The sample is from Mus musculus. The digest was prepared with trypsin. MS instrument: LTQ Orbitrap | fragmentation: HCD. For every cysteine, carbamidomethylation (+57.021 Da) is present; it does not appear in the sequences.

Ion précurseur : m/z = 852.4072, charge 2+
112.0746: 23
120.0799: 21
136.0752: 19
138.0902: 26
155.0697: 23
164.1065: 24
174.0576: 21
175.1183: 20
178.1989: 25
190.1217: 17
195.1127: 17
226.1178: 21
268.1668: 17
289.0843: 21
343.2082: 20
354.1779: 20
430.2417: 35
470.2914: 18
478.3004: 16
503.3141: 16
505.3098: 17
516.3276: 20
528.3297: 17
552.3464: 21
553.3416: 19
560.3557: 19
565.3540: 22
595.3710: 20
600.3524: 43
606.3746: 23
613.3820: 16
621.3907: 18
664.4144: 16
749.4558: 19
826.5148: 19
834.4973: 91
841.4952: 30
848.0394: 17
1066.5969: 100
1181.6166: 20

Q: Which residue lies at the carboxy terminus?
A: Arginine (R)

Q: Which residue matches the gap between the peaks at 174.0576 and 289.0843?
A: Observed 115.0267, residue mass 115.0269, matched to aspartate (D).

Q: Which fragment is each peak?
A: y1 at 175.1183; y3 at 343.2082; y4 at 430.2417; y10 at 1066.5969; y11 at 1181.6166; b1 at 174.0576; b2 at 289.0843; int. PQQ at 354.1779; Imm-F at 120.0799

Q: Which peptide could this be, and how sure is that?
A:
* [Acetyl]-MDSFDPQQLGLSPAR - near certain, 99%

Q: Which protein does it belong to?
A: Dynein axonemal assembly factor 9 (Dnaaf9, Q7TT23), residues 1 to 15.

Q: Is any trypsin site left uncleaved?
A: Zero.

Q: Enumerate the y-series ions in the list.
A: y1, y3, y4, y10 and y11.

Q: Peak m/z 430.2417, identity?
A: m/z 430.2417 is due to y4, that is, the last 4 residues (SPAR), charge 1+.